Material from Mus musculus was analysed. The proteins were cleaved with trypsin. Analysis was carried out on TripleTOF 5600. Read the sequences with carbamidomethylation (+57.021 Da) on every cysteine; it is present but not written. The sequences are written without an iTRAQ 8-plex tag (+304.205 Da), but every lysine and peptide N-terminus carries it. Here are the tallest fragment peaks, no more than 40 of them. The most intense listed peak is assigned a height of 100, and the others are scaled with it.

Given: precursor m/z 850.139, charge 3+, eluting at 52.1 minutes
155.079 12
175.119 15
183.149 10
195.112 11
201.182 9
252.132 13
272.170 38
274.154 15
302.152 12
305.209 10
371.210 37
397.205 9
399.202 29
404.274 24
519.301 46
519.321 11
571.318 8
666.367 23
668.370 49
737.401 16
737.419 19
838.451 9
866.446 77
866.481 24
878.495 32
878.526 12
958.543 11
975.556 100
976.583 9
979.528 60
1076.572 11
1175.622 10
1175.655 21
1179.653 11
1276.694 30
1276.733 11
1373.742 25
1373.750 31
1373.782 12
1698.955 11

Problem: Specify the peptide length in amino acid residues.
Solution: The peptide is 21 residues long.

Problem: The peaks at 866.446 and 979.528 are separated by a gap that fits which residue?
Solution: Subtraction gives 113.082, which matches the residue mass of leucine or isoleucine (L/I) (113.084).

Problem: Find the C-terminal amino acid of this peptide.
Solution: R = arginine.

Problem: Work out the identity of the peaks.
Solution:
m/z 155.079: int. PG
m/z 175.119: y1
m/z 195.112: int. PP
m/z 252.132: int. PPG
m/z 272.170: y2
m/z 305.209: intact tag
m/z 397.205: int. PGLE
m/z 399.202: int. PPGF
m/z 404.274: b1
m/z 519.301: b2
m/z 571.318: y5
m/z 666.367: b3
m/z 668.370: y6
m/z 737.419: b4
m/z 838.451: a5
m/z 866.446: b5
m/z 878.495: y8
m/z 958.543: y9-NH3
m/z 975.556: y9
m/z 979.528: b6
m/z 1076.572: b7
m/z 1175.655: b8
m/z 1179.653: y11
m/z 1276.694: y12
m/z 1373.750: y13

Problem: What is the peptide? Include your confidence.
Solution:
- VDFAELPVPPGFPPIPGLEPR, 0.99

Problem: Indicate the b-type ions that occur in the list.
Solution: b1, b2, b3, b4, b5, b6, b7 and b8.

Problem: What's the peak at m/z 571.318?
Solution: At m/z 571.318 the ion is y5, which denotes the last 5 residues (GLEPR), charge 1+.

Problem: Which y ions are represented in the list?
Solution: y1, y2, y5, y6, y8, y9, y11, y12 and y13.

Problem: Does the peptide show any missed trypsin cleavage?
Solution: Missed sites: 0.